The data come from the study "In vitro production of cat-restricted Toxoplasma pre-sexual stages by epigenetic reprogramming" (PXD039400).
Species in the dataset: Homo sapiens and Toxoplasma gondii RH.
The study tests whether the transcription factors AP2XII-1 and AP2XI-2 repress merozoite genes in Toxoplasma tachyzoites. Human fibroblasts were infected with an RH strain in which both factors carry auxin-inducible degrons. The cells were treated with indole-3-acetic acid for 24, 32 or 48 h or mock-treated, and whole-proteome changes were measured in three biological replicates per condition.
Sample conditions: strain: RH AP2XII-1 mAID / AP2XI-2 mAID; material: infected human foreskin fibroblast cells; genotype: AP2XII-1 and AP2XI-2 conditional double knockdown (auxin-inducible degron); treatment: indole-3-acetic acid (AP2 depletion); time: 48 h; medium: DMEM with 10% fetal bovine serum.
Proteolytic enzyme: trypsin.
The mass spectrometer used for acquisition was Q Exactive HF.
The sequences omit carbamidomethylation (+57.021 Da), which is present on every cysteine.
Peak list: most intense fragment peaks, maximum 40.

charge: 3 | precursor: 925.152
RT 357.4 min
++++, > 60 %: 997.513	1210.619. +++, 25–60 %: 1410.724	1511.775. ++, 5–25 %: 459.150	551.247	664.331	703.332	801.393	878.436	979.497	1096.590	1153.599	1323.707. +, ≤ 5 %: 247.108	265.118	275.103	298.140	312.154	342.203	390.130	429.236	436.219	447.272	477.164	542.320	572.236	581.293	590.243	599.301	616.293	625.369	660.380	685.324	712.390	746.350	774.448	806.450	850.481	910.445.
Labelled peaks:
- a2, 265.12
- b2-H2O, 275.10
- internal-LLD, 342.20
- b3-H2O, 390.13
- internal-DSLL, 429.24
- y3, 436.22
- internal-PVHI, 447.27
- b4-H2O, 477.16
- y4, 551.25
- b5-H2O, 590.24
- y5, 664.33
- b6-H2O, 703.33
- y6, 801.39
- y8-H2O, 979.50
- y8, 997.51
- y9, 1096.59
- y10, 1153.60
- y11, 1210.62
- y12, 1323.71
- y13, 1410.72
- y14, 1511.78
Assignment: EYDSLLLLDTVTSLGGVPVHIDAW[+31.9898]K (low)
Neutral mass: 2772.434 Da